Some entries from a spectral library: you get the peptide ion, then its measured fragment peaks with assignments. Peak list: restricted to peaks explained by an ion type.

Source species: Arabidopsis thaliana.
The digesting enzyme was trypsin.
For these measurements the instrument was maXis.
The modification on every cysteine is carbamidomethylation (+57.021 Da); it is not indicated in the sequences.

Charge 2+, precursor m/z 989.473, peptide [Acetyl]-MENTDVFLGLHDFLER
500.18 15 b4-H2O
518.19 47 b4
564.31 14 y4
616.20 16 b5-NH3
633.22 58 b5
732.28 55 b6
816.39 18 y6
838.43 23 y14 2+
879.36 21 b7
929.46 22 y7
980.46 100 precursor-H2O 2+
986.49 43 y8
1049.45 34 b9
1246.66 35 y10
1460.78 34 y12
Certainty: confident